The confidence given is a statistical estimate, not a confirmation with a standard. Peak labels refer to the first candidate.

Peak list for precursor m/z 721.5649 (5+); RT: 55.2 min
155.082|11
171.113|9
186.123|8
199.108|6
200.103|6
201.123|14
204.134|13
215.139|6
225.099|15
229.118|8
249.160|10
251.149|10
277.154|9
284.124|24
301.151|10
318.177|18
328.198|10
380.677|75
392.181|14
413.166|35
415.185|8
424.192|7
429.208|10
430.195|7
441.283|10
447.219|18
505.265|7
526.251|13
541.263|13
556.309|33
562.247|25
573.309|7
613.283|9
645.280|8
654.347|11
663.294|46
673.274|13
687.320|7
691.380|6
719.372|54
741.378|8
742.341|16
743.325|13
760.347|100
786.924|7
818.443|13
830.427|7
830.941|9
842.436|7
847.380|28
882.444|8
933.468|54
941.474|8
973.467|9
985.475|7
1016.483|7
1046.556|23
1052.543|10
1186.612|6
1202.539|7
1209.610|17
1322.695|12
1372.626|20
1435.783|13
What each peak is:
204.134	y2 +GK
318.177	y3 +N
447.219	y4 +E
562.247	y5 +D
663.294	y6 +T
760.347	y7 +P
380.677	y7²⁺
847.380	y8 +S
424.192	y8²⁺
1372.626	y13
1016.483	y19²⁺
328.198	b3 +KAQ
441.283	b4 +L
556.309	b5 +D
719.372	b6 +Y
818.443	b7 +V
933.468	b8 +D
1046.556	b9 +L
1209.610	b10 +Y
1322.695	b11 +L
1435.783	b12 +I
786.924	b13²⁺ +H
1052.543	b18²⁺
186.123	y2-H2O
301.151	y3-NH3
429.208	y4-H2O
430.195	y4-NH3
645.280	y6-H2O
742.341	y7-H2O
743.325	y7-NH3
415.185	y8-H2O²⁺
691.380	a6
155.082	PG internal
171.113	PT-CO internal
199.108	PT internal
200.103	AQ internal
201.123	SL internal
225.099	HS internal
229.118	LD internal
249.160	LY-CO internal
251.149	IH internal
277.154	LY internal
284.124	PGE internal
392.181	LDY internal
413.166	PGEE internal
505.265	DLYL internal
526.251	PGEEL internal
573.309	PM[+15.9949]SLK internal
613.283	PGEELS internal
Suggested sequence: KAQLDYVDLYLIHSPM[+15.9949]SLKPGEELSPTDENGK
Posterior probability: 99%
Precursor error: +1.9 ppm | Matched intensity: 88% | Cleavages seen: 20 of 31 | Source protein: Aldo-keto reductase family 1 member C3 (AKR1C3, P42330) | Observed mass: 3602.788 Da | Residues whose order the peaks leave open: K1-Q3, S14-L18, P20-L24, G31-K32

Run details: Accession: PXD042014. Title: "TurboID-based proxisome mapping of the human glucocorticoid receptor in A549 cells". Taxon: Homo sapiens. Conditions of this sample: strain: A549; material: cells; extract: streptavidin pull-down of biotinylated proteins. Proteins were proteolysed with trypsin. Fragmentation was carried out by HCD, with Q Exactive HF as the instrument.